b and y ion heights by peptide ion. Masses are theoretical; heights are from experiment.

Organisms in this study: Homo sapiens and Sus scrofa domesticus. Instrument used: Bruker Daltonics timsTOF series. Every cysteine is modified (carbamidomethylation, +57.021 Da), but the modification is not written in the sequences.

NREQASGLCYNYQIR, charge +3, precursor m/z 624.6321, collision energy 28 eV
288.203:100% "y2"
428.717:64% "b8++"
428.719:89% "y6++"
508.733:72% "b9++"
508.735:77% "y7++"
528.253:37% "b4"
565.277:26% "y8++"
579.325:83% "y4"
599.290:34% "b5"
637.303:84% "y10++"
686.322:38% "b6"
693.368:88% "y5"
743.343:62% "b7"
856.427:83% "b8"
856.431:88% "y6"
1016.458:53% "b9"
1016.462:37% "y7"

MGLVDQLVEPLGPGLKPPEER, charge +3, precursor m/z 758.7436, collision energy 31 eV
302.153:76% "b3"
401.222:39% "b4"
511.785:85% "y9++"
516.249:27% "b5"
540.296:66% "y10++"
627.310:58% "y5"
644.307:42% "b6"
645.364:66% "y12++"
755.405:52% "y6"
757.391:37% "b7"
759.420:100% "y14++"
868.489:17% "y7"
879.991:56% "y16++"
925.510:52% "y8"
937.505:58% "y17++"
985.502:31% "b9"
987.039:64% "y18++"
1022.563:61% "y9"

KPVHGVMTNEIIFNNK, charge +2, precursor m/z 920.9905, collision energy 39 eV
375.199:11% "y3"
522.267:69% "y4"
618.372:58% "b6"
635.351:100% "y5"
748.435:88% "y6"
877.478:25% "y7"
1093.546:11% "b10"
1379.699:52% "y12"

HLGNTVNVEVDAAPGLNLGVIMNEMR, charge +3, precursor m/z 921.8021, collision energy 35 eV
368.690:27% "b7++"
418.225:78% "b8++"
482.746:64% "b9++"
532.280:85% "b10++"
549.245:82% "y4"
589.794:50% "b11++"
622.331:39% "b6"
625.312:83% "b12++"
660.831:62% "b13++"
680.285:96% "y5"
722.376:82% "y13++"
736.374:67% "b7"
737.868:48% "b15++"
757.895:100% "y14++"
793.370:34% "y6"
794.410:61% "b16++"
835.442:49% "b8"
907.973:68% "b18++"
949.459:53% "y8"
964.485:10% "b9"
986.018:57% "b20++"
1062.543:9% "y9"
1178.580:30% "b11"
1320.654:40% "b13"
1443.745:88% "y13"

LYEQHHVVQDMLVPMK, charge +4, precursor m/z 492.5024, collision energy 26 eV
278.153:96% "y2"
375.206:100% "y3"
474.274:11% "y4"
587.359:63% "y5"
625.302:90% "b10++"
690.822:92% "b11++"
808.374:36% "b6"
907.442:70% "b7"

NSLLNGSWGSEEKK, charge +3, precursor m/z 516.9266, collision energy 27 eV
315.166:39% "b3"
404.250:53% "y3"
432.217:100% "y7++"
561.265:45% "y10++"
620.325:17% "y5"
674.349:7% "y12++"
677.346:36% "y6"
717.865:57% "y13++"
863.426:43% "y7"
1007.479:23% "y9"
1121.522:31% "y10"

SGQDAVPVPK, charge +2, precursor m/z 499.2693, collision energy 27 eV
244.166:37% "y2"
273.119:77% "b3"
388.146:100% "b4"
440.287:92% "y4"
459.183:55% "b5"
539.355:85% "y5"
558.252:43% "b6"
610.392:56% "y6"
725.419:43% "y7"
754.373:28% "b8"

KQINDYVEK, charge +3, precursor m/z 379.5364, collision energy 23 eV
257.161:27% "b2"
269.647:4% "y4++"
276.155:31% "y2"
370.245:100% "b3"
375.224:55% "y3"
431.227:4% "b7++"
484.288:9% "b4"
538.287:48% "y4"
599.315:26% "b5"
653.314:15% "y5"
767.357:21% "y6"
861.446:23% "b7"

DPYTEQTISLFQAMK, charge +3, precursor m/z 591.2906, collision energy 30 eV
349.190:11% "y3"
376.150:56% "b3"
606.241:59% "b5"
624.317:89% "y5"
734.299:41% "b6"
737.401:54% "y6"
824.433:100% "y7"
835.347:68% "b7"
937.518:87% "y8"

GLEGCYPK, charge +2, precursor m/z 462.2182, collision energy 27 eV
244.166:7% "y2"
300.155:1% "b3"
407.229:7% "y3"
567.260:11% "y4"
624.281:45% "y5"
753.324:100% "y6"
866.408:4% "y7"

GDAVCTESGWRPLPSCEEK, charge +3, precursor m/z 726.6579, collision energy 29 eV
244.093:72% "b3"
343.161:76% "b4"
503.192:51% "b5"
558.279:100% "y9++"
610.262:25% "b11++"
679.830:55% "y11++"
723.346:91% "y12++"
733.282:43% "b7"
749.313:75% "y6"
787.867:47% "y13++"
838.391:78% "y14++"
918.406:94% "y15++"
951.909:61% "b17++"
959.450:35% "y8"
967.940:58% "y16++"
1016.430:33% "b18++"

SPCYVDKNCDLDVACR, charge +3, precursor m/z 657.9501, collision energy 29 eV
335.150:26% "y2"
345.123:29% "b3"
406.187:94% "y3"
505.255:100% "y4"
508.186:28% "b4"
561.737:76% "y9++"
562.729:99% "b9++"
620.242:55% "b10++"
620.282:78% "y5"
676.784:85% "b11++"
683.298:74% "y11++"
722.281:55% "b6"
733.366:52% "y6"
734.298:56% "b12++"
814.364:79% "y13++"
848.393:46% "y7"
850.376:22% "b7"
894.379:94% "y14++"
964.419:9% "b8"
1008.424:19% "y8"
1124.450:60% "b9"

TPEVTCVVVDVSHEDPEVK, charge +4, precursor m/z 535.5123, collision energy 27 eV
246.181:100% "y2"
427.206:94% "y7++"
427.219:83% "b4"
472.277:22% "y4"
520.256:69% "y9++"
528.266:12% "b5"
577.770:82% "y10++"
627.304:83% "y11++"
676.838:73% "y12++"
688.297:64% "b6"
716.346:93% "y6"
726.372:73% "y13++"
787.365:20% "b7"
853.405:65% "y7"
940.437:67% "y8"
1039.505:41% "y9"

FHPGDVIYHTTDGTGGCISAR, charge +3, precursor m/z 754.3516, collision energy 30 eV
285.135:56% "b2"
333.188:32% "y3"
533.759:43% "b9++"
584.283:24% "b10++"
606.303:15% "y5"
663.324:39% "y6"
666.802:63% "y13++"
720.346:52% "y7"
748.333:41% "y14++"
821.393:24% "y8"
878.415:14% "y9"
940.434:40% "y18++"
964.933:40% "b18++"
988.960:100% "y19++"
993.442:34% "y10"
1195.537:16% "y12"